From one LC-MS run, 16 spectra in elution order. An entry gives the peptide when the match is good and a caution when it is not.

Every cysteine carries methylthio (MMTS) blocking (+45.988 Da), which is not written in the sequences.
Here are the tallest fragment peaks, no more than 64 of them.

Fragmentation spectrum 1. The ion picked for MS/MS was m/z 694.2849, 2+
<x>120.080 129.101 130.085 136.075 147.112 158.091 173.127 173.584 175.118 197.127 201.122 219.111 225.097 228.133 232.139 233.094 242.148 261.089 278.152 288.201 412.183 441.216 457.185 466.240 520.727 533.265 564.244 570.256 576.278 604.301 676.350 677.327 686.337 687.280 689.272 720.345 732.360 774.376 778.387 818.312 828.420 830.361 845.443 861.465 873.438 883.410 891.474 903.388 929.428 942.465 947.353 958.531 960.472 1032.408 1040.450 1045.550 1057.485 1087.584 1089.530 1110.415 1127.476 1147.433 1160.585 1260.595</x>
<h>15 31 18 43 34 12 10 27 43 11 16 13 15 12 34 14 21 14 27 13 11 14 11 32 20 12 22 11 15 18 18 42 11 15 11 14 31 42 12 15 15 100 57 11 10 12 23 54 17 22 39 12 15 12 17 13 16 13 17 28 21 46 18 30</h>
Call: MESHGFEEYMK
Estimated confidence: 99%
Calculated monoisotopic mass: 1386.5584 Da
Precursor error: -2.3 ppm
Backbone bonds with an ion: 8 of 10
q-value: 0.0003
Fragment assignments:
903.388  y(7)
136.075  imm Y
947.353  b(8)
147.112  y(1)
129.101  y(1)-H2O
1110.415  b(9)
278.152  y(2)
564.244  y(9)++
1127.476  y(9)
520.727  y(8)++
130.085  y(1)-NH3
1040.450  y(8)
818.312  b(7)
120.080  imm F
233.094  a(2)
261.089  b(2)
441.216  y(3)
570.256  y(4)
689.272  b(6)

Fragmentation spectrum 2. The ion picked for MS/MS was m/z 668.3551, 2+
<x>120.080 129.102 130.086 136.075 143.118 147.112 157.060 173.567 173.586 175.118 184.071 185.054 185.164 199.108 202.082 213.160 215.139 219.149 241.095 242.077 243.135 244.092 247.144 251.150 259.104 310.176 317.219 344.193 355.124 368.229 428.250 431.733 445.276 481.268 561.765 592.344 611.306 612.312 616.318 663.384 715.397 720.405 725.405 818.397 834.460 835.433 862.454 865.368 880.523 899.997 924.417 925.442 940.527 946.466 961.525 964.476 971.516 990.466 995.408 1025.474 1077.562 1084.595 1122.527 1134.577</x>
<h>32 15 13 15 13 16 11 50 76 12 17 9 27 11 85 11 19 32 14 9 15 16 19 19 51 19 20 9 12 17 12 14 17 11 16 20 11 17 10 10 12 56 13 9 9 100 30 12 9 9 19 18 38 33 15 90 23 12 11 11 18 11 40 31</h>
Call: VFVEHIHVLEN
Estimated confidence: 55%
Fragment assignments:
120.080  imm F
219.149  a(2)
862.454  b(7)
247.144  b(2)
612.312  b(5)
244.092  y(2)-H2O
961.525  b(8)
431.733  b(7)++
725.405  b(6)
481.268  b(8)++
611.306  y(5)
834.460  a(7)

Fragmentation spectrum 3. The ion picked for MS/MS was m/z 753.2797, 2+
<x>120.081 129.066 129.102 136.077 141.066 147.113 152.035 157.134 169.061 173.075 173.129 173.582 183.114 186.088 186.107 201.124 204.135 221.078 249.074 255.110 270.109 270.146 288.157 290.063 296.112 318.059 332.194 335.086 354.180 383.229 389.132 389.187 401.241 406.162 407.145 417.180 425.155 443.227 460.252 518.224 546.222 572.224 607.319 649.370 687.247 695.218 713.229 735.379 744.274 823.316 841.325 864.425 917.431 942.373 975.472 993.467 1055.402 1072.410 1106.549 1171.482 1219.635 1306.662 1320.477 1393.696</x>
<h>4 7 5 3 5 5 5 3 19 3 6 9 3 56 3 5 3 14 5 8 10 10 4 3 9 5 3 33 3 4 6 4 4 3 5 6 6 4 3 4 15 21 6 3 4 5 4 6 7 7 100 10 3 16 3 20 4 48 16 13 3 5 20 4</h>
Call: none found

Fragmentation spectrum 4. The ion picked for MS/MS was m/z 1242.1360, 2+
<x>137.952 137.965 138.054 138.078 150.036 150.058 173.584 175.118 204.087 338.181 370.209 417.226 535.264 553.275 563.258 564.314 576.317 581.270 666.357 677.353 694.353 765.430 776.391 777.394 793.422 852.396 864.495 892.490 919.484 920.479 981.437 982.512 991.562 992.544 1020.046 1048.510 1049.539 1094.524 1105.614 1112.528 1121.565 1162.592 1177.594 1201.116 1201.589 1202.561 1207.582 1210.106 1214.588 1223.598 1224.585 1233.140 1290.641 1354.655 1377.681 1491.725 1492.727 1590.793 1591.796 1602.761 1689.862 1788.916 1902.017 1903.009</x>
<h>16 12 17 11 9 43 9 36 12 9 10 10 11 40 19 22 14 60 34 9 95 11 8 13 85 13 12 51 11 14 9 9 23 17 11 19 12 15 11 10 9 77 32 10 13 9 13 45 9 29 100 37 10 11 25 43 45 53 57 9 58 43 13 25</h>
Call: LENSHLVVVNSLEEQNFLQNR selected as M+1
Estimated confidence: 99%
Calculated monoisotopic mass: 2481.2612 Da
Backbone bonds with an ion: 12 of 20
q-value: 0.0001
Fragment assignments:
694.353  b(6)
793.422  b(7)
581.270  b(5)
1689.862  y(14)
1591.796  y(13) iso1
1590.793  y(13)
892.490  b(8)
1492.727  y(12) iso1
1491.725  y(12)
1788.916  y(15)
553.275  a(5)
1233.140  parent-NH3++
175.118  y(1)
666.357  a(6)
1377.681  y(11)
1903.009  y(16) iso1
991.562  b(9)
563.258  b(5)-H2O
1048.510  y(8)
920.479  y(7) iso1
777.394  b(7)-NH3 iso1
1902.017  y(16)
864.495  a(8)
1105.614  b(10)
919.484  y(7)
765.430  a(7)
1020.046  y(17)++
417.226  y(3)
1290.641  y(10)
338.181  int(SHL)
776.391  b(7)-NH3

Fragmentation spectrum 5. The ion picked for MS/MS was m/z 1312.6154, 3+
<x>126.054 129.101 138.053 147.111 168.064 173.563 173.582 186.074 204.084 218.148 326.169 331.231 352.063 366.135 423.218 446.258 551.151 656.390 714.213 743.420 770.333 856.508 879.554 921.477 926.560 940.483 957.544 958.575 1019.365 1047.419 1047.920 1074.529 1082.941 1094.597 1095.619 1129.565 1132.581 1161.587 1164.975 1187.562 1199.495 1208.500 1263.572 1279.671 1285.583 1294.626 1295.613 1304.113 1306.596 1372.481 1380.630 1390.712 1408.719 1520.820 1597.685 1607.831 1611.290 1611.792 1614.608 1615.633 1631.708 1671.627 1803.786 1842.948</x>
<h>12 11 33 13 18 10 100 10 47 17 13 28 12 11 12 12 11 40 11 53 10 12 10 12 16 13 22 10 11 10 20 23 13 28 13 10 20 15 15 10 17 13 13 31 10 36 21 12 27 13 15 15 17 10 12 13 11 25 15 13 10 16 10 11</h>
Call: CSDAAGYPHATHDLEGPPLDAYSIQGQHTISPLDLAK selected as M+1
Estimated confidence: 90%
Calculated monoisotopic mass: 3933.8302 Da
Backbone bonds with an ion: 21 of 36
Fragment assignments:
743.420  y(7)
656.390  y(6)
1279.671  y(12)
1094.597  y(10)
331.231  y(3)
1306.596  parent-NH3+++
1611.792  y(30)++ iso1
957.544  y(9)
1047.920  b(20)++ iso1
1132.581  y(21)++
218.148  y(2)
1671.627  b(16)
1390.712  y(13)-NH3
1614.608  b(15)
1372.481  b(13)
1607.831  y(15)
1082.941  b(21)++
147.111  y(1)
326.169  int(PLD)
446.258  y(4)
423.218  int(PPLD)
856.508  y(8)
921.477  y(17)++
352.063  b(3)
129.101  y(1)-H2O
551.151  b(6)
1611.290  y(30)++
1019.365  b(10)
714.213  b(7)
1631.708  b(31)-NH3++
1047.419  b(20)++
1520.820  y(14)

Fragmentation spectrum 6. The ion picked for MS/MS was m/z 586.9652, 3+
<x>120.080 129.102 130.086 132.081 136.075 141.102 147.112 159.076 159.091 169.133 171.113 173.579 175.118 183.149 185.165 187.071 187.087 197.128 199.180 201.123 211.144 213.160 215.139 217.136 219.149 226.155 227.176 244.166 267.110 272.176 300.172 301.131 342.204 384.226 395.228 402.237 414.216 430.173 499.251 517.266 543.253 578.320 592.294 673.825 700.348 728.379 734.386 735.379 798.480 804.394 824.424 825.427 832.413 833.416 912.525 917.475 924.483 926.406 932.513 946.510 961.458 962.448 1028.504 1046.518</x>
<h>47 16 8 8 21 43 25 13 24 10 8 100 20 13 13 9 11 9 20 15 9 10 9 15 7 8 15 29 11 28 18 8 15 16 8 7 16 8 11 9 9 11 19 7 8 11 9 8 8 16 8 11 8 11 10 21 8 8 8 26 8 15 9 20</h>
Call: LWLYHELSAFN(-nh3)GTPK
Estimated confidence: 60%
Fragment assignments:
120.080  imm F
244.166  y(2)
272.176  a(2)
147.112  y(1)
159.091  imm W
136.075  imm Y
917.475  y(9)
1046.518  y(10)
592.294  y(11)++
300.172  b(2)
384.226  y(4)-H2O
804.394  y(8)
129.102  y(1)-H2O
414.216  int(LYH)
499.251  y(5)
1028.504  y(10)-H2O
430.173  int(YHE)
130.086  y(1)-NH3
226.155  y(2)-H2O
824.424  b(6)-H2O
402.237  y(4)
673.825  y(12)++

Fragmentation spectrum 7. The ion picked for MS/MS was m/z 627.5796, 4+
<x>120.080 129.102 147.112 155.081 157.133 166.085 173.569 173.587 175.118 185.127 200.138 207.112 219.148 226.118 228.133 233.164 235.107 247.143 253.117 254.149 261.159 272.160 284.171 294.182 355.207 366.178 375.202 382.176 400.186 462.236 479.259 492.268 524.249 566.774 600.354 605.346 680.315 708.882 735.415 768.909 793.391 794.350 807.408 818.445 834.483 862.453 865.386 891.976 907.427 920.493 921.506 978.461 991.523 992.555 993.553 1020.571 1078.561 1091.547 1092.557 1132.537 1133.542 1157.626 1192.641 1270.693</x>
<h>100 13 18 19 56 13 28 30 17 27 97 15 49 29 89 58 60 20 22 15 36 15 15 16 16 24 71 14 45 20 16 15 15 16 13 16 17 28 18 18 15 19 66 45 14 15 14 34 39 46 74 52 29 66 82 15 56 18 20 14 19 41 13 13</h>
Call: LANAAGHLDDLPGALSALSDLHAHK
Estimated confidence: 99%
Calculated monoisotopic mass: 2506.2928 Da
Precursor error: -1.4 ppm
Backbone bonds with an ion: 12 of 24
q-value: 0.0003
Fragment assignments:
807.408  y(7)
1078.561  y(10)
157.133  a(2)
978.461  b(10)
920.493  y(8)
226.118  int(PGA)
991.523  y(9)
708.882  y(14)++
185.127  b(2)
366.178  int(HLD)
1092.557  b(11) iso1
147.112  y(1)
1091.547  b(11)
355.207  y(3)
605.346  y(5)
284.171  y(2)
254.149  int(ALS-H2O)
492.268  y(4)
272.160  int(ALS)
129.102  y(1)-H2O

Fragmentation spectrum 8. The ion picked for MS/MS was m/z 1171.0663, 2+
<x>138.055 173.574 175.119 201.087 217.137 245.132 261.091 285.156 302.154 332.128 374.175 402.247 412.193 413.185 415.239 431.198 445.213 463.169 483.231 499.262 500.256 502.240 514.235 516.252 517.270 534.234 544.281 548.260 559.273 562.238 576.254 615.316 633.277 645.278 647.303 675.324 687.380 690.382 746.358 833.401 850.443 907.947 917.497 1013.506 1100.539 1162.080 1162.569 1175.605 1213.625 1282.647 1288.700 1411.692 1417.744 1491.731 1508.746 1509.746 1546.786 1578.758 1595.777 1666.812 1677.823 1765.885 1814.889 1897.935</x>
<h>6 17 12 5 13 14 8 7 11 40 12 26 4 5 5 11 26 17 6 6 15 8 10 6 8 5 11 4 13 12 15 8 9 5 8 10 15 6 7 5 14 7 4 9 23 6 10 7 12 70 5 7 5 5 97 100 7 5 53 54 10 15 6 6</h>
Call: NAVLEHMEELQ(deam)EQVATLTER
Estimated confidence: 50%
Could also be: NAVLEHMEELQEQ(deam)VATLTER, probability 35%
Fragment assignments under the best match:
175.119  y(1)
1677.823  y(14)
1162.569  parent-NH3++
647.303  b(6)-NH3
1546.786  y(13)
1175.605  y(10)
907.947  y(15)++
285.156  b(3)
1162.080  parent-H2O++
690.382  y(6)
1814.889  y(15)
1417.744  y(12)
1288.700  y(11)
917.497  y(8)

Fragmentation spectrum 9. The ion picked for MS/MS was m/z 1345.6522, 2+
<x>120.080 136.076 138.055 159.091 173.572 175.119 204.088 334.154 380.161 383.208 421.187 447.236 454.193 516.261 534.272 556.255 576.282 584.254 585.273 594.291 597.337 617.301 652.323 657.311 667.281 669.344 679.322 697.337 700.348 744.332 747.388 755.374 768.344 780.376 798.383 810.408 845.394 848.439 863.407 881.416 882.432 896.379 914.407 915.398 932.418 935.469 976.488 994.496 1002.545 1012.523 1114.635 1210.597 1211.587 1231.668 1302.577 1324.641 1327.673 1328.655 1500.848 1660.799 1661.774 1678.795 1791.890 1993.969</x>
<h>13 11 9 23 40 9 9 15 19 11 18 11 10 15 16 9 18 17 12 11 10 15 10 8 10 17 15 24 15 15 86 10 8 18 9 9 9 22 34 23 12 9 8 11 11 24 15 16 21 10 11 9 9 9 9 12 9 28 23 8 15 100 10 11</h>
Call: YSFWLTTIPEQNFQSTP(ox)SADTLK
Estimated confidence: 35%
Fragment assignments:
1678.795  y(15)
747.388  y(7)
935.469  y(9)
697.337  b(5)
881.416  b(7)-H2O
159.091  imm W
848.439  y(8)
380.161  b(3)-H2O
421.187  int(SFW)
780.376  b(6)-H2O
669.344  a(5)
584.254  b(4)
534.272  int(SFWL)
994.496  b(8)-H2O
744.332  int(PEQNFQ)
334.154  int(FW)
679.322  b(5)-H2O
1661.774  y(15)-NH3
120.080  imm F
1324.641  y(12)
136.076  imm Y
1993.969  y(18)
1791.890  y(16)
1012.523  b(8)
1210.597  y(11)
798.383  b(6)
556.255  a(4)
1660.799  y(15)-H2O

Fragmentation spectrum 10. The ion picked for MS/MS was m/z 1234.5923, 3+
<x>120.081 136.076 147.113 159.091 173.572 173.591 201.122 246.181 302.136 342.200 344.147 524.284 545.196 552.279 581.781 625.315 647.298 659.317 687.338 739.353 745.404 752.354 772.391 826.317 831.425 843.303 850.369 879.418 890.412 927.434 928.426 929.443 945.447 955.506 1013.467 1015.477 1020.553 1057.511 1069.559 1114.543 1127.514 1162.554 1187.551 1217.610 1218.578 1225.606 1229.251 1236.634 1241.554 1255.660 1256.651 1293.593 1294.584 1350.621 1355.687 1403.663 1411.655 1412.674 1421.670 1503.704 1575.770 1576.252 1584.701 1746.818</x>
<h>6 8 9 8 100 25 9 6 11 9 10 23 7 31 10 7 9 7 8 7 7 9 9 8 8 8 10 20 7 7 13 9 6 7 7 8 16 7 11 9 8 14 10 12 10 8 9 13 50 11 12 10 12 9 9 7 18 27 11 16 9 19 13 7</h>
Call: SVDLHPTEPWMLASLYNGSVCVWNHETQTLVK selected as M+1
Estimated confidence: 90%
Calculated monoisotopic mass: 3699.7524 Da
Backbone bonds with an ion: 13 of 31
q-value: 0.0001
Fragment assignments:
552.279  b(5)
524.284  a(5)
879.418  b(8)
1411.655  y(24)++
1503.704  y(12)
1162.554  b(10)
1255.660  y(10)
1069.559  y(9)
302.136  b(3)
1293.593  b(11)
581.781  b(10)++
147.113  y(1)
647.298  b(11)++
752.354  y(12)++
159.091  imm W
136.076  imm Y
1746.818  y(15)
739.353  b(13)++
955.506  y(8)
246.181  y(2)

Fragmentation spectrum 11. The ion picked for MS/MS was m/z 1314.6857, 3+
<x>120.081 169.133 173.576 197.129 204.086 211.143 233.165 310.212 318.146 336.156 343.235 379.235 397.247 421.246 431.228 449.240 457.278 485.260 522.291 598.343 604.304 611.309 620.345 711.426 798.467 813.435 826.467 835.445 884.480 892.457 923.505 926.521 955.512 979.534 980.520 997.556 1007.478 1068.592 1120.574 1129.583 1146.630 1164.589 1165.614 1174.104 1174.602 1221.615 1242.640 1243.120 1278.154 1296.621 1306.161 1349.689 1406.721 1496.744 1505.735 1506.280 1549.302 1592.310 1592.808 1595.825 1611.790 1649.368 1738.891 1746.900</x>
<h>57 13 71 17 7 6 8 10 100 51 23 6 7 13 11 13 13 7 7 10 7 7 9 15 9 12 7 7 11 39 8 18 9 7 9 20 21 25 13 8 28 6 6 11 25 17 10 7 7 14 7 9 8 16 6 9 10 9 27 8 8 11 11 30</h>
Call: STFLPVLSSVQNLAHPPEVVLTDFQTLDGSQYNPVK selected as M+1
Estimated confidence: 85%
Calculated monoisotopic mass: 3940.0258 Da
Backbone bonds with an ion: 17 of 35
Fragment assignments:
318.146  b(3)-H2O
120.081  imm F
336.156  b(3)
892.457  y(8)
1746.900  y(32)++
1592.808  y(29)++ iso1
1174.602  y(21)++ iso1
343.235  y(3)
1007.478  y(9)
1221.615  y(11)
197.129  int(PV)
1496.744  y(13)
421.246  a(4)
1120.574  y(10)
169.133  int(PV-CO)
449.240  b(4)
457.278  y(4)
1174.104  y(21)++
431.228  b(4)-H2O
1242.640  y(22)++
310.212  int(LPV)
1349.689  y(12)
1592.310  y(29)++
620.345  y(5)
1611.790  y(14)
397.247  int(PVLS)
611.309  y(11)++
835.445  y(7)
1278.154  y(23)++
211.143  int(LP)

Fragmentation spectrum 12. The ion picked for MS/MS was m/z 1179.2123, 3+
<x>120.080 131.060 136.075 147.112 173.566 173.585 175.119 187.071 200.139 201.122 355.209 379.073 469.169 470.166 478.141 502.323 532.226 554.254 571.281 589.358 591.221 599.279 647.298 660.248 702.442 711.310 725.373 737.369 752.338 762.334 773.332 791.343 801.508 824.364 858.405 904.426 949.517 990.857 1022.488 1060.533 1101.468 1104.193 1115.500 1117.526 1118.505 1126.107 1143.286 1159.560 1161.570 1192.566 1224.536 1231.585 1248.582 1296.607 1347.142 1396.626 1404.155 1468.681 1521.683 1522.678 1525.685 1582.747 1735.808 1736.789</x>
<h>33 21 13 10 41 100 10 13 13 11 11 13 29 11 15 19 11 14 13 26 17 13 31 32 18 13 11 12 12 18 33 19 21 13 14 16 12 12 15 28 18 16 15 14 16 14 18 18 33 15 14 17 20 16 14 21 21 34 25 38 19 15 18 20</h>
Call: GGAGENLENTMAAFQHAVTIGTDMLELDCHITK selected as M+2
Estimated confidence: 65%
Could also be: GGAGENLEN(deam)TMAAFQHAVTIGTDMLELDCHITK selected as M+1, probability 15%; GGAGENLENTMAAFQ(deam)HAVTIGTDMLELDCHITK selected as M+1, probability 10%
Fragment assignments under the best match:
1522.678  y(13) iso1
120.080  imm F
647.298  y(5)
469.169  b(6)-NH3
1521.683  y(13)
1248.582  y(10)
1159.560  y(20)++
762.334  y(6)
1735.808  y(15)
1117.526  y(9)
571.281  a(7)
599.279  b(7)
824.364  b(9)-H2O
752.338  y(13)-H2O++
147.112  y(1)

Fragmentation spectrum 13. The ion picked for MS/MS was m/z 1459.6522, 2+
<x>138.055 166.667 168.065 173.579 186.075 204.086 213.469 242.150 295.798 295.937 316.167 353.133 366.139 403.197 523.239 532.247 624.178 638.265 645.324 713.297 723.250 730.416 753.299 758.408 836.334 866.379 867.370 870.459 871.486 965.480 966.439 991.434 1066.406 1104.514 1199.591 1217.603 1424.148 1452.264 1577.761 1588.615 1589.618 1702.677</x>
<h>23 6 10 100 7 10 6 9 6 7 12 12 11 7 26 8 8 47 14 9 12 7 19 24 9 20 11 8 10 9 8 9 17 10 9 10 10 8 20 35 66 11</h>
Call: VADSSPFASELLIPDDCFVLDN(deam)GLCGK
Estimated confidence: 90%
Calculated monoisotopic mass: 2917.2894 Da
Precursor error: +0.2 ppm
Backbone bonds with an ion: 9 of 26
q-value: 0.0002
Fragment assignments:
1589.618  y(14) iso1
638.265  y(6)
1588.615  y(14)
523.239  y(5)
866.379  y(8)
753.299  y(7)
645.324  int(PFASEL)
316.167  int(PFA)
353.133  y(3)
723.250  int(PDDCFV)
1217.603  b(12)
1104.514  b(11)
1199.591  b(12)-H2O
991.434  b(10)
624.178  int(PDDCF)
403.197  int(SPFA)

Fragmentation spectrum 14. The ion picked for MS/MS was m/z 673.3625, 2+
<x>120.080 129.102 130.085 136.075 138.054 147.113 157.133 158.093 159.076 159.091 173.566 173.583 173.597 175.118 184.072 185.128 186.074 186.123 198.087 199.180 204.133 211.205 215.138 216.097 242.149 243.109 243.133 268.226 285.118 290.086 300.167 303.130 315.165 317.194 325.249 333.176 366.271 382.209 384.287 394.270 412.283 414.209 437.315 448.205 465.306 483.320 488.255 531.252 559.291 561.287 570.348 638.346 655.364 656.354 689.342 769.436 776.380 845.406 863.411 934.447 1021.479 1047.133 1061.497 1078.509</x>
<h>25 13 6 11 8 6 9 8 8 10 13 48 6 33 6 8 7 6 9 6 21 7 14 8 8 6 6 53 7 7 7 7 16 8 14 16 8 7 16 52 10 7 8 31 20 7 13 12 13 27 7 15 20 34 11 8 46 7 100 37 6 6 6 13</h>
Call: (myr)-GGSASSQLDEGK
Estimated confidence: 90%
Calculated monoisotopic mass: 1344.7137 Da
Precursor error: -2.4 ppm
Backbone bonds with an ion: 11 of 11
Fragment assignments:
863.411  y(8)
268.226  b(1)
394.270  b(3)-H2O
776.380  y(7)
934.447  y(9)
448.205  y(4)
561.287  y(5)
204.133  y(2)
465.306  b(4)-H2O
333.176  y(3)
384.287  a(3)
315.165  y(3)-H2O
325.249  b(2)
1078.509  y(11)
129.102  y(1)-H2O
689.342  y(6)
412.283  b(3)
198.087  int(SQ-H2O)
159.076  int(SA)
216.097  int(SQ)
242.149  int(QL)
845.406  y(8)-H2O
483.320  b(4)
570.348  b(5)
285.118  int(SSQ-H2O)
303.130  int(SSQ)
186.123  y(2)-H2O
147.113  y(1)
1021.479  y(10)
130.085  y(1)-NH3

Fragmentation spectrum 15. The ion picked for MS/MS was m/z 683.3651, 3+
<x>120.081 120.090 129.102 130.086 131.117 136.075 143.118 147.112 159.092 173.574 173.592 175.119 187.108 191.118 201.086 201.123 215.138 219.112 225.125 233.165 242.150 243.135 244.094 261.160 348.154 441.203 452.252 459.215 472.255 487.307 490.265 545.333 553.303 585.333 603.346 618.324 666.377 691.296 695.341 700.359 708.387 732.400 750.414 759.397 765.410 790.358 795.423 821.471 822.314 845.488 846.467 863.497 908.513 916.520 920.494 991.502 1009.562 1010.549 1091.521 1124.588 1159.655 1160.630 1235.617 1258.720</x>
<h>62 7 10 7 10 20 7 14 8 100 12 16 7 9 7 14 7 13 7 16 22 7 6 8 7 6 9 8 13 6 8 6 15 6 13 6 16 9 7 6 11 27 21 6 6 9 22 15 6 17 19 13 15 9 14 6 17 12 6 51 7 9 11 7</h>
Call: no reliable match

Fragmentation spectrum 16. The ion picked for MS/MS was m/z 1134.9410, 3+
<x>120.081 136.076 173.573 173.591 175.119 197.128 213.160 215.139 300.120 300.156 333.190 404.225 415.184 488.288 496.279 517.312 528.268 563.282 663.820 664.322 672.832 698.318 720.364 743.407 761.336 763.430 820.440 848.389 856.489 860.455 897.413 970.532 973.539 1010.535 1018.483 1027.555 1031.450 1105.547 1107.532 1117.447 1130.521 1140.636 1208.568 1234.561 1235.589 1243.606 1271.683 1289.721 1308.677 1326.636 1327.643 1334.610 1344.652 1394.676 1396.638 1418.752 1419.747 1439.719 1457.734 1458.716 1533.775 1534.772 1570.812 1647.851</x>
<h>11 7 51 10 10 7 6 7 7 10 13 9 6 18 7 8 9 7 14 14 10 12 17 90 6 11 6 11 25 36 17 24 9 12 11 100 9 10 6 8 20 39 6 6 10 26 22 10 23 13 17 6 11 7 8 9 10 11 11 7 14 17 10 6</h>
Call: ILFLGAGEAALGIANLIVLSMVESGLSEEEAQR selected as M+2
Estimated confidence: 50%
Fragment assignments:
848.389  y(7)
1457.734  y(29)++
120.081  imm F
1018.483  y(9)
175.119  y(1)
1234.561  y(11)
761.336  y(6)

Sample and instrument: The sample analysed here came from Mus musculus. Experimental condition: material: lacrimal gland; strain: NOR/LtJ (NOD-derived); health: Sjögren's disease model (dry eye); time: 38 weeks of age; extract: urea lysate, S-Trap tryptic digest. The protein sample was treated with trypsin for digestion. Fragmentation was carried out by HCD, with Orbitrap Fusion ETD as the instrument.